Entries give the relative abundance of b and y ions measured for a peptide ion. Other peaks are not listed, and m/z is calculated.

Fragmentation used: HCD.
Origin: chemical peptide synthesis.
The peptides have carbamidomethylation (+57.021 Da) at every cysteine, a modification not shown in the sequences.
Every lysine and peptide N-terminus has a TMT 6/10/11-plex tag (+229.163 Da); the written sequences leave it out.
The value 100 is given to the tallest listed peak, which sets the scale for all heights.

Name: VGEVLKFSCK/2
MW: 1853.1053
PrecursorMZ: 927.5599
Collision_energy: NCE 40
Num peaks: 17
329.24 32 b1+
376.28 51 y1+
386.26 28 b2+
515.30 100 b3+
536.31 21 y2+
542.86 5 b6++
564.34 6 y5++
614.37 50 b4+
623.34 32 y3+
727.46 36 b5+
763.44 6 y9++
770.41 43 y4+
1084.71 22 b6+
1127.66 13 y5+
1231.78 7 b7+
1240.75 9 y6+
1525.88 8 y9+

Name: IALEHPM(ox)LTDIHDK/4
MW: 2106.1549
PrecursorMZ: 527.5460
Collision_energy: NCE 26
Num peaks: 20
314.68 32 y3++
371.23 100 y4++
376.28 9 y1+
397.24 11 b5++
438.90 23 y9+++
484.59 1 y10+++
491.30 36 y2+
519.29 3 b7++
535.81 2 y7++
539.63 7 b12+++
575.83 3 b8++
577.97 5 b13+++
609.32 2 y8++
626.35 5 b9++
628.36 3 y3+
656.42 13 b4+
657.85 14 y9++
683.87 96 b10++
740.41 16 b11++
793.48 14 b5+

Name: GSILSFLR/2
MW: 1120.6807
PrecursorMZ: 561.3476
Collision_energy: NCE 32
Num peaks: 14
175.12 100 y1+
287.19 9 b1+
288.20 6 y2+
374.22 10 b2+
435.27 4 y3+
487.31 20 b3+
522.30 9 y4+
600.39 34 b4+
635.39 10 y5+
687.42 60 b5+
748.47 8 y6+
834.49 84 b6+
835.50 36 y7+
947.58 50 b7+

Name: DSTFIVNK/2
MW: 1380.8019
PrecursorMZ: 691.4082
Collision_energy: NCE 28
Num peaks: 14
345.20 87 b1+
376.28 50 y1+
432.23 32 b2+
490.32 100 y2+
533.28 46 b3+
589.39 94 y3+
680.35 83 b4+
702.47 63 y4+
793.43 77 b5+
849.54 32 y5+
892.50 56 b6+
950.59 21 y6+
1006.54 21 b7+
1037.62 39 y7+

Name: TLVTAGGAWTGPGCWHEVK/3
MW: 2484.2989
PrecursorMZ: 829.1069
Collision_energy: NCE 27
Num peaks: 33
331.22 16 b1+
371.23 38 y4++
376.28 61 y1+
444.30 22 b2+
464.27 14 y5++
475.34 45 y2+
543.37 34 b3+
604.39 60 y3+
621.32 89 y8++
644.42 16 b4+
649.83 100 y9++
700.35 67 y10++
715.46 18 b5+
741.45 57 y4+
772.48 9 b6+
793.39 34 y11++
857.42 9 y13++
885.93 14 y14++
900.54 76 b8+
921.45 7 y15++
927.52 27 y5+
941.47 22 b16++
971.98 18 y16++
1005.99 26 b17++
1055.52 14 b18++
1078.05 5 y18++
1086.61 29 b9+
1144.58 6 y7+
1187.66 23 b10+
1241.63 15 y8+
1244.68 21 b11+
1298.65 19 y9+
1399.70 11 y10+

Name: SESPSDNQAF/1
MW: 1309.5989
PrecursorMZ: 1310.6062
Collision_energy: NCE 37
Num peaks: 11
166.09 3 y1+
317.20 30 b1+
446.24 85 b2+
533.28 71 b3+
630.33 3 b4+
717.36 17 b5+
778.34 5 y7+
832.39 100 b6+
946.43 41 b7+
1074.49 28 b8+
1145.53 8 b9+

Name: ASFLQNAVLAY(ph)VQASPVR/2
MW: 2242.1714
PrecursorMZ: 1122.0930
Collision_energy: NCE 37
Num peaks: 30
175.12 46 y1+
274.19 3 y2+
301.21 68 b1+
371.24 49 y3+
388.24 80 b2+
458.27 34 y4+
529.31 21 y5+
535.31 100 b3+
648.39 64 b4+
657.37 15 y6+
756.44 11 y7+
776.45 48 b5+
890.49 42 b6+
961.53 47 b7+
999.47 9 y8+
1060.60 43 b8+
1070.50 21 y9+
1173.68 20 b9+
1183.59 28 y10+
1244.72 12 b10+
1282.66 18 y11+
1353.69 17 y12+
1467.74 16 y13+
1487.75 3 b11+
1586.82 3 b12+
1708.88 7 y15+
1714.88 2 b13+
1785.91 1 b14+
1855.95 3 y16+
1942.98 4 y17+

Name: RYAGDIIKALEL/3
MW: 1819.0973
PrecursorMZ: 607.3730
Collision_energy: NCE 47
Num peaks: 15
132.10 9 y1+
193.64 6 b1++
275.17 1 b2++
339.20 3 b4++
396.71 100 b5++
453.26 9 b6++
458.31 2 y6++
509.80 5 b7++
677.39 2 b4+
688.43 7 b8++
723.95 1 b9++
792.42 30 b5+
802.52 2 y5+
905.50 6 b6+
1018.59 4 b7+

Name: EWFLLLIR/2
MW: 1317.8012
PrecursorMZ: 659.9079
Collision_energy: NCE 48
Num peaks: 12
175.12 74 y1+
288.20 8 y2+
359.21 60 b1+
401.29 6 y3+
514.37 4 y4+
545.29 66 b2+
627.46 4 y5+
692.36 100 b3+
774.52 4 y6+
805.44 51 b4+
918.53 9 b5+
960.60 8 y7+

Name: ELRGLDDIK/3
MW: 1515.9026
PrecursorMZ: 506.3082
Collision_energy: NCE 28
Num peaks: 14
314.70 9 b3++
343.21 2 b4++
359.21 5 b1+
376.28 20 y1+
399.76 2 b5++
457.27 89 b6++
472.30 2 b2+
489.36 44 y2+
514.78 100 b7++
571.32 4 b8++
579.86 14 y8++
604.39 33 y3+
719.41 4 y4+
889.52 2 y6+

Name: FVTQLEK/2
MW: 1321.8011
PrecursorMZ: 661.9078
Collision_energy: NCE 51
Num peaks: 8
376.28 24 y1+
377.24 100 b1+
476.31 35 b2+
505.32 12 y2+
577.35 18 b3+
618.40 6 y3+
705.41 9 b4+
746.46 1 y4+

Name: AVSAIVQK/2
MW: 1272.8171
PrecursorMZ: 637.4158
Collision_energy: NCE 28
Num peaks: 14
301.21 72 b1+
376.28 47 y1+
400.28 93 b2+
487.31 43 b3+
504.33 54 y2+
558.34 62 b4+
603.40 77 y3+
671.43 77 b5+
716.49 41 y4+
770.50 70 b6+
787.52 37 y5+
874.56 100 y6+
898.56 29 b7+
973.62 44 y7+

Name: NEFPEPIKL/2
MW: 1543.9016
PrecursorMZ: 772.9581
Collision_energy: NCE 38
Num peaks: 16
344.21 31 b1+
350.25 2 y4++
473.26 100 b2+
489.36 35 y2+
602.44 4 y3+
620.32 71 b3+
699.50 87 y4+
707.41 22 b8++
717.38 6 b4+
828.54 6 y5+
846.42 37 b5+
925.59 61 y6+
943.47 4 b6+
1056.56 8 b7+
1072.66 15 y7+
1201.70 5 y8+